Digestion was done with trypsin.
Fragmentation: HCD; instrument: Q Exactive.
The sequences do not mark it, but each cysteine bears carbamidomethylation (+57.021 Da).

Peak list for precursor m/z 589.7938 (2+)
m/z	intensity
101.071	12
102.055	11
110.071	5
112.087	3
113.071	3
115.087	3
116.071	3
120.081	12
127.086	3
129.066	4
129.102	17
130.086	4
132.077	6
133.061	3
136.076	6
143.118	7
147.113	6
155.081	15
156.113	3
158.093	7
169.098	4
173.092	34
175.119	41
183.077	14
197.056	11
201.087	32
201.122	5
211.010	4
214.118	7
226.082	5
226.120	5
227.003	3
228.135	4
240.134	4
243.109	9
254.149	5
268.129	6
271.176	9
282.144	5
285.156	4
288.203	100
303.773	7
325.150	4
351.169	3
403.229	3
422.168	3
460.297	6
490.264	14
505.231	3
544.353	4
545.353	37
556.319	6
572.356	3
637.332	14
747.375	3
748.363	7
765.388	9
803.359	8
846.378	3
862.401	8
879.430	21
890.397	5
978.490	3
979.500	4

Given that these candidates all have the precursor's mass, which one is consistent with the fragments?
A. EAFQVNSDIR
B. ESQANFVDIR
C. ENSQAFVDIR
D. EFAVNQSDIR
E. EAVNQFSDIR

Option E: EAVNQFSDIR. Matched b and y ion counts: 6 for A, 3 for B, 3 for C, 4 for D and 9 for E.

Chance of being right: 0.99
Assignments: 288.20 (y2) | 175.12 (y1) | 173.09 (a2) | 201.09 (b2) | 879.43 (y7) | 183.08 (b2-H2O) | 637.33 (y5) | 490.26 (y4) | 120.08 (immonium F) | 101.07 (immonium Q) | 102.06 (a1) | 765.39 (y6) | 271.18 (y2-NH3) | 243.11 (internal NQ) | 862.40 (y7-NH3) | 748.36 (y6-NH3) | 158.09 (y1-NH3) | 214.12 (internal VN) | 282.14 (b3-H2O) | 285.16 (internal AVN) | 979.50 (y8 isotope) | 978.49 (y8) | 112.09 (immonium R-NH3) | 403.23 (y3) | 747.38 (y6-H2O)